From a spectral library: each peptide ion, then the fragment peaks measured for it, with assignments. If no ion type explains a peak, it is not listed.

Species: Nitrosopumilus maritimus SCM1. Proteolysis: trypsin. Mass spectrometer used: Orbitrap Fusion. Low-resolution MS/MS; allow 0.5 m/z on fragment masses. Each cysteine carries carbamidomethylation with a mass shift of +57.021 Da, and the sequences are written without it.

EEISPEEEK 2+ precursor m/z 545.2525
peak 129.1 2209 <y1-H2O>
peak 147.1 1587 <y1>
peak 231.1 1851 <a2>
peak 241.1 2015 <b2-H2O>
peak 258.1 1309 <y2-H2O>
peak 259.1 2810 <b2>
peak 276.2 810 <y2>
peak 316.2 1372 <y5++>
peak 354.2 1094 <b3-H2O>
peak 359.7 1233 <y6++>
peak 372.2 450 <b3>
peak 405.2 881 <y3>
peak 416.3 299 <y7++>
peak 441.2 1637 <b4-H2O>
peak 442.2 378 <b4-H2O iso1>
peak 534.3 774 <y4>
peak 535.8 3801 <prec-H2O++>
peak 613.3 464 <y5-H2O>
peak 631.4 10000 <y5>
peak 632.4 3577 <y5 iso1>
peak 700.4 475 <y6-H2O>
peak 718.4 8999 <y6>
peak 719.4 3320 <y6 iso1>
peak 831.5 4087 <y7>
peak 942.5 297 <y8-H2O>
peak 960.6 336 <y8>
Probability: 0.99

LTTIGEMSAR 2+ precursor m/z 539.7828
peak 175.1 1111 <y1>
peak 187.2 3616 <a2>
peak 197.1 1803 <b2-H2O>
peak 215.2 2025 <b2>
peak 228.2 1045 <y2-H2O>
peak 298.2 3154 <b3-H2O>
peak 464.3 1469 <y4>
peak 593.3 865 <y5>
peak 650.3 10000 <y6>
peak 651.3 3262 <y6 iso1>
peak 728.4 1522 <b7-H2O>
peak 763.5 3745 <y7>
peak 764.4 1364 <y7 iso1>
peak 833.5 1216 <b8>
peak 864.5 5439 <y8>
peak 865.4 2161 <y8 iso1>
peak 965.5 1116 <y9>
peak 966.5 738 <y9 iso1>
Probability: 0.99